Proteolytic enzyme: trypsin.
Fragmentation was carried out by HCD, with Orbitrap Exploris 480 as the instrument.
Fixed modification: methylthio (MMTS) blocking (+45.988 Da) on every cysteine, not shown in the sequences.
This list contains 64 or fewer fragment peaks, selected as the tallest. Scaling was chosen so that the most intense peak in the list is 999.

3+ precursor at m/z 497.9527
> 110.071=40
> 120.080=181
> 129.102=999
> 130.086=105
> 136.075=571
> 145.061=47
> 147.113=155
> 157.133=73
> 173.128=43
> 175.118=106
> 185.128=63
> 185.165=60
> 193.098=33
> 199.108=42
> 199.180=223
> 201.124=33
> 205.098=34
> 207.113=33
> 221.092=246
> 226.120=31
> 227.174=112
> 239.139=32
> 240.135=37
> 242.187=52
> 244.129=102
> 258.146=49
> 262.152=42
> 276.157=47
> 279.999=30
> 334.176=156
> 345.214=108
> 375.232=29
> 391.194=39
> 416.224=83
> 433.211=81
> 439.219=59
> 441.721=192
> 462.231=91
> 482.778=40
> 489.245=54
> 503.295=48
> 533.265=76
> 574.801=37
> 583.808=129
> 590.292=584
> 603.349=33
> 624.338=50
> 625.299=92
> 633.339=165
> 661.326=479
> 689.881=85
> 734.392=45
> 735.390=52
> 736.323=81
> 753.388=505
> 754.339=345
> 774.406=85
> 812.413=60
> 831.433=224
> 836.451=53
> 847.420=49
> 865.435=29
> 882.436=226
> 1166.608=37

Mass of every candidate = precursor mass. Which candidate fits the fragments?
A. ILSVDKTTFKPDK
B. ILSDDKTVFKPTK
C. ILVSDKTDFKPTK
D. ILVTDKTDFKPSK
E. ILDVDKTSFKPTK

The answer is C.

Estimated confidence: secure, 99%
Marked peaks:
y_1	147.11
y_3	345.21
y_6	735.39
y_7	836.45
y_8(2+)	482.78
y_10	1166.61
y_10(2+)	583.81
y_11(2+)	633.34
y_12(2+)	689.88
b_2	227.17
y_1-H2O	129.10
y_1-NH3	130.09
y_5-NH3	603.35
y_10-H2O(2+)	574.80
y_11-H2O(2+)	624.34
a_2	199.18
immonium F	120.08